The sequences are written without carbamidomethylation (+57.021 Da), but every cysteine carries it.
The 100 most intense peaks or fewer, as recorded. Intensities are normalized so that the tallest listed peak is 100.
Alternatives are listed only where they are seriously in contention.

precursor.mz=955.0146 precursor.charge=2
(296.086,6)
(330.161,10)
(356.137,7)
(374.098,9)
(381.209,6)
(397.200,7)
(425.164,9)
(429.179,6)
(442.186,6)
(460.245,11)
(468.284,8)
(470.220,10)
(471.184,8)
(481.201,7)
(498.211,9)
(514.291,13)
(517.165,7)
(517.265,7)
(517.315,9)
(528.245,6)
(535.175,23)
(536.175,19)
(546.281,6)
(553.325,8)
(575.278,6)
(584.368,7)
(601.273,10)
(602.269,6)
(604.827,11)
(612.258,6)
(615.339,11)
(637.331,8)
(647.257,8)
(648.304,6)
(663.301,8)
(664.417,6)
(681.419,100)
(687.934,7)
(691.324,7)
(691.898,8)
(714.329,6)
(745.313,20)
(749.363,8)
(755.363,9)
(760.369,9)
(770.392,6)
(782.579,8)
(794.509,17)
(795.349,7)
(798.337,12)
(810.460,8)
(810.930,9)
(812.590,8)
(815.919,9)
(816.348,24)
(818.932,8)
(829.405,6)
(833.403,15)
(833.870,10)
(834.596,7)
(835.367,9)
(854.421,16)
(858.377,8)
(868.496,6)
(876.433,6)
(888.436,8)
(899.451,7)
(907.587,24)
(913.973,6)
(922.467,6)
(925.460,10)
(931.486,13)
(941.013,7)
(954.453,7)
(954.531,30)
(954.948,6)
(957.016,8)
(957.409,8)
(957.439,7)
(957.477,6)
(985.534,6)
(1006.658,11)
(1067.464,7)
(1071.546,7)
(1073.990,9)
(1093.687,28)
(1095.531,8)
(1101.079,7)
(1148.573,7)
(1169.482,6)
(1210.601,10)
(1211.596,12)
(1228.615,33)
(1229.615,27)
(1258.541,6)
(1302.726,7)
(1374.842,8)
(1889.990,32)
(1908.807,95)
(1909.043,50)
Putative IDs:
#1 SGQM(+15.99)DPLASVILPPNLLK, probability 90%
Calculated mass: 1908.0390 Da; Mass error: -12.8 ppm; Backbone bonds with an ion: 8 of 17; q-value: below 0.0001; Protein's organism: Bos taurus; Order not shown by the fragments: S1-D5, P6-L7, P14-K18
Annotation: 681.419 y(6), 1228.615 b(12), 1093.687 y(10), 1229.615 b(12) isotope, 816.348 b(8), 907.587 y(8), 535.175 b(5), 745.313 b(7), 794.509 y(7), 1211.596 b(12)-NH3, 798.337 b(8)-H2O, 1006.658 y(9), 1210.601 b(12)-H2O, 1374.842 y(13), 810.460 y(15)-NH3²⁺, 687.934 y(13)²⁺, 517.165 b(5)-H2O, 584.368 y(5)

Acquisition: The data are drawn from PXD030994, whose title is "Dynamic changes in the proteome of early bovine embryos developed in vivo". The sample was sourced from Bos taurus. Recorded for this sample: strain: Holstein (donor dams); material: pooled embryos; setting: developed in vivo; time: blastocyst. Digestion was done with trypsin. The instrument used was timsTOF Pro.